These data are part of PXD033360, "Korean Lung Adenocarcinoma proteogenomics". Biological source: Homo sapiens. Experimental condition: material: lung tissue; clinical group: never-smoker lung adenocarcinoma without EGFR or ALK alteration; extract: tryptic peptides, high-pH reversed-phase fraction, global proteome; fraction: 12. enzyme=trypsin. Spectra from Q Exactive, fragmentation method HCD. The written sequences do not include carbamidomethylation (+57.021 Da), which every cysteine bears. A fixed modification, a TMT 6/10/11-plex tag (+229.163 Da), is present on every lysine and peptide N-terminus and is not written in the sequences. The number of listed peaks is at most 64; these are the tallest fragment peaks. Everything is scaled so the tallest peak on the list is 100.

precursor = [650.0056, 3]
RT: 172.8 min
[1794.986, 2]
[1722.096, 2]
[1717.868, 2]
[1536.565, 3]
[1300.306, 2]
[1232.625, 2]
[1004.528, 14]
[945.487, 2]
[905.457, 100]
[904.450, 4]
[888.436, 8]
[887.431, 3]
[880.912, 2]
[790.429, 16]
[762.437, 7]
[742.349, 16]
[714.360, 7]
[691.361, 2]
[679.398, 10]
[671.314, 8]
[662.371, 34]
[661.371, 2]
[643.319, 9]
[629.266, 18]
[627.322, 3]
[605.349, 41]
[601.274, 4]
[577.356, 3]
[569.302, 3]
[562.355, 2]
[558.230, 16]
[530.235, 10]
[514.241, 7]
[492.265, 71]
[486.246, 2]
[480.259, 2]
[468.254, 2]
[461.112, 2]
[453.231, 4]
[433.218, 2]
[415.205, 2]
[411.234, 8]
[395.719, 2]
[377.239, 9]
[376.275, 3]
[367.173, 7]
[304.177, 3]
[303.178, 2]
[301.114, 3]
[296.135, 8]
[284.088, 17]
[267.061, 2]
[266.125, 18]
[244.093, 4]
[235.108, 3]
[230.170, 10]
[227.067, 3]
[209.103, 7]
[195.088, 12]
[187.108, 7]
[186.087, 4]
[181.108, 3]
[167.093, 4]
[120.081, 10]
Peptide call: FDLGQDVIDFTGHALA
Certainty: 0.99
PTMs: only the fixed ones | Elemental formula: C86[13C]4H135N20[15N]O27 | Monoisotopic mass: 1946.9941 Da | Error: +0.5 ppm | Intensity explained: 68% | Bond coverage: 11 of 15 | Order not shown by the fragments: I8-D9, H13-A16
Assigned peaks: y4+ = 411.234, y5+ = 468.254, y6+ = 569.302, b1+ = 377.239, b2+ = 492.265, b3+ = 605.349, b4+ = 662.371, b5+ = 790.429, b6+ = 905.457, b7+ = 1004.528, b9+ = 1232.625, b6-NH3+ = 888.436, a3+ = 577.356, a5+ = 762.437, int GH-CO = 167.093, int HA-CO = 181.108, int GQ = 186.087, int GH = 195.088, int HA = 209.103, int QD = 244.093, int GHA = 266.125, int TGH = 296.135, int GQD = 301.114, int TGHA = 367.173, imm F = 120.081, cleaved tag = 230.170